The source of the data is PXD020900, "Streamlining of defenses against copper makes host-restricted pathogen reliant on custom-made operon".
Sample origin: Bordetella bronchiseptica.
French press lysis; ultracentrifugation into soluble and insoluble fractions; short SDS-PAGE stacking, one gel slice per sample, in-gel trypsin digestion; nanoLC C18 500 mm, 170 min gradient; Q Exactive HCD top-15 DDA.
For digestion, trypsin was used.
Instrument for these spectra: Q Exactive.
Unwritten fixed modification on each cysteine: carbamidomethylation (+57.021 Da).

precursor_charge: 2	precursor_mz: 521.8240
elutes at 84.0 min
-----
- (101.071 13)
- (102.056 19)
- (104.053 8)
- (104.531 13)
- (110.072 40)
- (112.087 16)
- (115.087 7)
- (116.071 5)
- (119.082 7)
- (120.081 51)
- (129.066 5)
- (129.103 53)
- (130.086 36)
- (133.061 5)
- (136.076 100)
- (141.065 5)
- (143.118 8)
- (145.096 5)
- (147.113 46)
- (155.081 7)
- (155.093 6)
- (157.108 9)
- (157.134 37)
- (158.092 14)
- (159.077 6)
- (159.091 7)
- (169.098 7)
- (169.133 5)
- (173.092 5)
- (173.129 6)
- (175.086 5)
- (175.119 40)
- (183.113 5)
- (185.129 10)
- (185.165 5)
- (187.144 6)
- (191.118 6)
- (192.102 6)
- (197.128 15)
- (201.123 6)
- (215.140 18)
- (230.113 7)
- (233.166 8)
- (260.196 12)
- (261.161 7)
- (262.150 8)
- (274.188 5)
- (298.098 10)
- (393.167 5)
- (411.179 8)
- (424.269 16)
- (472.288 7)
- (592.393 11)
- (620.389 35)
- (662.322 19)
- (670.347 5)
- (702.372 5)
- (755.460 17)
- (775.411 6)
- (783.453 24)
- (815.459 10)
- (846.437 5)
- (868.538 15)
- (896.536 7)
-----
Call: RPAVPVYLK
Probability: 98%
Modified residues: none; Formula: C50H83N13O11; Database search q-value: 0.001; From protein: Probable GntR-family transcriptional regulator (BB4336, A0A0H3LQR7); Location: 10-18; Taxon: Bordetella bronchiseptica; Observed mass: 1041.633 Da; Residues whose order the peaks leave open: R1-V4
Fragment annotation:
imm Y	136.076
y1-H2O	129.103
y1	147.113
y1-NH3	130.086
b6	620.389
b7	783.453
a7	755.460
b4	424.269
imm R-NH3	112.087
a8	868.538
y2	260.196
a6	592.393
b5^2+	261.161
b8	896.536